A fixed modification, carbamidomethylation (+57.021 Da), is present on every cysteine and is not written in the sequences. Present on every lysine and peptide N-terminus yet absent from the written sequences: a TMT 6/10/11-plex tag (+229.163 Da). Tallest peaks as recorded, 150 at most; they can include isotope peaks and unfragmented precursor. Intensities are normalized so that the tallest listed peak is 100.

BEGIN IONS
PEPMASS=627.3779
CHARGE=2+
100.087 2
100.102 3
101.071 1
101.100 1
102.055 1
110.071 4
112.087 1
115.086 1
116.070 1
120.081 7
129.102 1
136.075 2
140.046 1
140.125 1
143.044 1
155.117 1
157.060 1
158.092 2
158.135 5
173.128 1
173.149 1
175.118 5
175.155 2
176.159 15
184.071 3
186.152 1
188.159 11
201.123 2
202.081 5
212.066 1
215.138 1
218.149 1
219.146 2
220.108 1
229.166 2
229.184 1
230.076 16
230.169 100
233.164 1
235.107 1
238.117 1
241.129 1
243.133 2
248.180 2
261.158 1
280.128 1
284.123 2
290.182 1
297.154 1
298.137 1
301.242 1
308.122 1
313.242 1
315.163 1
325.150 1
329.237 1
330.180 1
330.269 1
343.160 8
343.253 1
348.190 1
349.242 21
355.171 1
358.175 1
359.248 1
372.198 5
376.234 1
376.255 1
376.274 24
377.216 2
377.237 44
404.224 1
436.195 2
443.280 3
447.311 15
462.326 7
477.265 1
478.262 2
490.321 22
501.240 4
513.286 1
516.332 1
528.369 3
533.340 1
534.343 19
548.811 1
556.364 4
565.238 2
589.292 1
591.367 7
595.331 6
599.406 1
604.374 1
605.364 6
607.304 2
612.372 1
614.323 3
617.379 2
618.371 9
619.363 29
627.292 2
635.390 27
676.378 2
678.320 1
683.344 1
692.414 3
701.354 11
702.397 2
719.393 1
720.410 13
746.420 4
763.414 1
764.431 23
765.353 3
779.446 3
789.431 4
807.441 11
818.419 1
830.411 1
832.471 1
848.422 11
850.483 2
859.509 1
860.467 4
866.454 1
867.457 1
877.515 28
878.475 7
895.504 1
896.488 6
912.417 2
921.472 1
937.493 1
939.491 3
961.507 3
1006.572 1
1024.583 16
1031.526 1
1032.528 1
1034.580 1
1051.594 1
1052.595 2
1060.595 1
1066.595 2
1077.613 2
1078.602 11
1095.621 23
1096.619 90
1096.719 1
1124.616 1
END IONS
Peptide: FLETSAK
Probability correct: 0.60
Alternative assignments: FIETSAK [0.40]
These differ only by I and L, which have the same mass.
Peaks accounted for, taking the likeliest candidate: y1 376.274, y2 447.311, y3 534.343, y4 635.390, y5 764.431, y6 877.515, b1 377.237, b2 490.321, b3 619.363, b4 720.410, b5 807.441, b6 878.475, y1-NH3 359.248, y3-H2O 516.332, y4-H2O 617.379, y5-H2O 746.420, y6-H2O 859.509, b4-H2O 702.397, b5-H2O 789.431, b6-H2O 860.467, a1 349.242, a2 462.326, a3 591.367, a4 692.414, a5 779.446, a6 850.483, parent-H2O 2+ 618.371, internal-LE-CO 215.138, internal-LE 243.133, imm E 102.055, imm F 120.081, intact tag 230.169

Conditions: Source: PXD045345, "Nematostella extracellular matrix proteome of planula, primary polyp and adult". The specimen is from Nematostella vectensis. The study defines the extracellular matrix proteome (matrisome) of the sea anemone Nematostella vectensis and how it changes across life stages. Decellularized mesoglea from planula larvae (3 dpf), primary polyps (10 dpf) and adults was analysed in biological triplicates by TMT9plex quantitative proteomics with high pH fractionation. Sample conditions: material: decellularized mesoglea (extracellular matrix). Digestion: trypsin. The instrument in this experiment was Q Exactive.